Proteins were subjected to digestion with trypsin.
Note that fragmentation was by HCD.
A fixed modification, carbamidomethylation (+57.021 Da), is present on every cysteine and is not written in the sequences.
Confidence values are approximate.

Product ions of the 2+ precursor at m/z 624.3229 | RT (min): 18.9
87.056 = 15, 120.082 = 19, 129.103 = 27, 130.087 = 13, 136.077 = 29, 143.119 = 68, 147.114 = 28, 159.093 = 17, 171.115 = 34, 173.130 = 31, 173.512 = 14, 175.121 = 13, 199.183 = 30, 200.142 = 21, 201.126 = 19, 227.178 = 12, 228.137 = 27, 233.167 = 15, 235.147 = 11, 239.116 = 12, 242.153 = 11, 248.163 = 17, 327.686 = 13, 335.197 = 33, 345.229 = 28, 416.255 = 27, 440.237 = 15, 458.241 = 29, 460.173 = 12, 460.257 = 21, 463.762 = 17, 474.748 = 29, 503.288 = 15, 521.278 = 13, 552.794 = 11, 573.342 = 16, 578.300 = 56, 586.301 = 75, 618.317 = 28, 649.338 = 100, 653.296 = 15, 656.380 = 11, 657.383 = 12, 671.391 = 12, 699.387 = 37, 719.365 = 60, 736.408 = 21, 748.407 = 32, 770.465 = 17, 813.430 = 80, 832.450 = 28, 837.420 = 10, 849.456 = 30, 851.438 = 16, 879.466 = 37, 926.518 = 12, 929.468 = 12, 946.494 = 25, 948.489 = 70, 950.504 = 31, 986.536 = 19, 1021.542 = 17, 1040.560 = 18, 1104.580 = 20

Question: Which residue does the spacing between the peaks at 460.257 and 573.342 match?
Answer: A gap of 113.085 fits leucine or isoleucine (L/I), residue mass 113.084.

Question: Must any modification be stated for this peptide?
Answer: The answer is no.

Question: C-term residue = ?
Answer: Arginine, written R.

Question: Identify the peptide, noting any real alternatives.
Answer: GIEPDYIDGIR [firm]

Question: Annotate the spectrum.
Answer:
* 948.489 = y8
* 143.119 = a2
* 171.115 = b2
* 474.748 = y8^2
* 136.077 = Imm-Y
* 345.229 = y3
* 736.408 = y6
* 460.257 = y4
* 851.438 = y7
* 573.342 = y5
* 175.121 = y1

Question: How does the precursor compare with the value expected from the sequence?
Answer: Against the calculated m/z of 624.3170, the error is +9.5 ppm.

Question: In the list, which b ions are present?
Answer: b2.

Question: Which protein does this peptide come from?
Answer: Protein ARG5,6, mitochondrial (ARG5,6, Q01217), residues 148 to 158.